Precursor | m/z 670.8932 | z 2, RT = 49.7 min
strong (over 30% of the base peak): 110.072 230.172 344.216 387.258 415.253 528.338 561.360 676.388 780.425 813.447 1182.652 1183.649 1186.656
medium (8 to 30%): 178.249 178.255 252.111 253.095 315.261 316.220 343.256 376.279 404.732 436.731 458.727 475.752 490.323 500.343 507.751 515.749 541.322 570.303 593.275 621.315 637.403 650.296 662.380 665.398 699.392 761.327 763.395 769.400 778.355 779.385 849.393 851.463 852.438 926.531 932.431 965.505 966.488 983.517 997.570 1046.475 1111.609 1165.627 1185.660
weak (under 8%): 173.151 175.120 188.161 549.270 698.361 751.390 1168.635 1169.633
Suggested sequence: (tmt)-NALHDANK(tmt)
Chance of being right: 99%
Competing matches: n/a
Modifications: a TMT 6/10/11-plex tag on the N-terminus and a TMT 6/10/11-plex tag on K8
Formula: C52[13C]8H99N15[15N]2O17
Calculated mass: 1339.7614 Da
Precursor mass error: +7.8 ppm
Share of listed intensity explained: 59%
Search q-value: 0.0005
Source protein: Chromosomal replication initiator protein DnaA (dnaA, B8FXW6)
Protein positions: 235-242
Organism: Desulfitobacterium hafniense
Precursor neutral mass: 1339.772 Da
Specificity: one end was not made by the enzyme
Interpreted peaks: 376.279 y1 | 490.323 y2 | 561.360 y3 | 676.388 y4 | 813.447 y5 | 926.531 y6 | 997.570 y7 | 344.216 b1 | 415.253 b2 | 528.338 b3 | 665.398 b4 | 780.425 b5 | 851.463 b6 | 965.505 b7 | 763.395 b5-NH3 | 316.220 a1 | 387.258 a2 | 500.343 a3 | 637.403 a4 | 662.380 p-NH3++ | 253.095 internal HD | 110.072 Imm-H | 230.172 cleaved tag

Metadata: Taxon: Desulfitobacterium hafniense DCB-2. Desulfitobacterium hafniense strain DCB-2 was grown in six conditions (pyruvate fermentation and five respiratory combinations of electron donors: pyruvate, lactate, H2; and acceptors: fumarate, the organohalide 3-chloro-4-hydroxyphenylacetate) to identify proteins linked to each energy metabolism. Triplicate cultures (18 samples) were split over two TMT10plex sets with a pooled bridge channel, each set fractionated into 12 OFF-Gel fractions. Digestion of the proteins employed trypsin. Measured on Orbitrap Fusion Lumos (HCD).